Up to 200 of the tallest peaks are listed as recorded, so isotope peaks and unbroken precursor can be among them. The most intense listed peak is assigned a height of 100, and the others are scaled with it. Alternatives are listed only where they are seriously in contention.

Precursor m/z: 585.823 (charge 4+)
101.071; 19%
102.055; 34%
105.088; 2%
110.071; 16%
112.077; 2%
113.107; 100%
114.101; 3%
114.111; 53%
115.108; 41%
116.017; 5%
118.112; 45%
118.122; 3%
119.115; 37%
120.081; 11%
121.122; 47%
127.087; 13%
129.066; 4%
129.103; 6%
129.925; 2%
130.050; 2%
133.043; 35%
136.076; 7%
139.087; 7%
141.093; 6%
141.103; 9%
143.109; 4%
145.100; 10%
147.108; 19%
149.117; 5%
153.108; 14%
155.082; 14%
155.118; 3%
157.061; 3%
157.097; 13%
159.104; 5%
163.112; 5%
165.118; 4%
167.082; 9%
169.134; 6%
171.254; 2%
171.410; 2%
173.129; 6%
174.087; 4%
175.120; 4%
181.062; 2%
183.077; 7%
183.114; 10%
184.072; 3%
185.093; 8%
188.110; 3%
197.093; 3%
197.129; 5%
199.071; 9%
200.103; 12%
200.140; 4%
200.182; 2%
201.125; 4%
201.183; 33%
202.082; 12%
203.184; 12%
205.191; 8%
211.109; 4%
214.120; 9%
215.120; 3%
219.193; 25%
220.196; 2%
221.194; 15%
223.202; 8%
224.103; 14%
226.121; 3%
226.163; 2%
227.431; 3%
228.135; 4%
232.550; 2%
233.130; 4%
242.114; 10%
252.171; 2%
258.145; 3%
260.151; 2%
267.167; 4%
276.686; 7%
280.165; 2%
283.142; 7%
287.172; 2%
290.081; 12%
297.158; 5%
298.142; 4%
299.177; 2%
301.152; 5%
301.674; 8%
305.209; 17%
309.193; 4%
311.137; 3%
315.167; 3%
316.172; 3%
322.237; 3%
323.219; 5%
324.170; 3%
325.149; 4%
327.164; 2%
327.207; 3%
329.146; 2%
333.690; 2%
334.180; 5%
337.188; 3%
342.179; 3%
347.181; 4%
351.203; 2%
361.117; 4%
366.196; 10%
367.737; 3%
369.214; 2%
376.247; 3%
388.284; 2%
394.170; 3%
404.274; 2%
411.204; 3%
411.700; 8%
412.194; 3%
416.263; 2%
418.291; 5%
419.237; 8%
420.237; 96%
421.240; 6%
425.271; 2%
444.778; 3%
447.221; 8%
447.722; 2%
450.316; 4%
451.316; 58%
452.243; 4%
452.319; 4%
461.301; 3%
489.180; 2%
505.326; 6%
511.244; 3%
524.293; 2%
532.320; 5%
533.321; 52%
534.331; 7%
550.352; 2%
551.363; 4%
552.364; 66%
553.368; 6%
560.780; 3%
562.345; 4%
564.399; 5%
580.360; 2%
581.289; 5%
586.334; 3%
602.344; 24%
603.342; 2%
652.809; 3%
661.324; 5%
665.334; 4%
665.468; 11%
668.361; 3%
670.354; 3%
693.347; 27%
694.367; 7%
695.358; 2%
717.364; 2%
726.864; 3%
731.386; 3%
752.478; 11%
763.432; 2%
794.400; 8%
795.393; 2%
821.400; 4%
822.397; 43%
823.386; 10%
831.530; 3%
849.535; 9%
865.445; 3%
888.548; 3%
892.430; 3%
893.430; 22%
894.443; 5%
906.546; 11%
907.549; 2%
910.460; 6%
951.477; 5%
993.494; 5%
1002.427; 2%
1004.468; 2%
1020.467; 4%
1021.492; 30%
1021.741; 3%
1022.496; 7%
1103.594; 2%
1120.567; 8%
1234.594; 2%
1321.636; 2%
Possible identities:
1. (itraq8)-DIC(cam)EAQVNSLGPSITK(itraq8) [99%]
Explained intensity: 57% | Bond coverage: 14 of 15 | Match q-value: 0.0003 | Neutral mass: 2339.263 Da
Interpreted peaks: 451.316 [y1 +K(itraq8)], 226.163 [y1^2], 552.364 [y2 +T], 276.686 [y2^2], 752.478 [y4 +SI], 849.535 [y5 +P], 425.271 [y5^2], 906.546 [y6 +G], 420.237 [b1 +(itraq8)-D], 533.321 [b2 +I], 693.347 [b3 +C(cam)], 822.397 [b4 +E], 893.430 [b5 +A], 1021.492 [b6 +Q], 1120.567 [b7 +V], 1234.594 [b8 +N], 1321.636 [b9 +S], 367.737 [y4-H2O^2], 831.530 [y5-H2O], 416.263 [y5-H2O^2], 888.548 [y6-H2O], 444.778 [y6-H2O^2], 602.344 [y9-NH3^2], 1004.468 [b6-NH3], 505.326 [a2], 794.400 [a4], 993.494 [a6], 224.103 [int(GPS-H2O)], 242.114 [int(GPS)], 258.145 [int(SLG)], 301.152 [int(VNS)], 315.167 [int(NSL)], 329.146 [int(EAQ)], 361.117 [int(C(cam)EA)], 101.071 [Q immonium], 102.055 [E immonium], 133.043 [C(cam) immonium], 305.209 [intact tag], 113.107 [reporter ion], 114.111 [reporter ion], 115.108 [reporter ion], 118.112 [reporter ion], 118.122 [reporter ion], 119.115 [reporter ion], 121.122 [reporter ion], 421.240 [b1 M+1], 452.319 [y1 M+1], 553.368 [y2 M+1], 907.549 [y6 M+1], 1022.496 [b6 M+1]

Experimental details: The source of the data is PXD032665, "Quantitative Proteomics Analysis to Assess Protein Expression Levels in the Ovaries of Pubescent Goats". Source organism: Capra hircus. Recorded for this sample: strain: Anhui white goat; material: ovary; itraq mix: prepubertal and pubertal ovaries. Peptides were produced with trypsin as the protease. Measured on Q Exactive HF.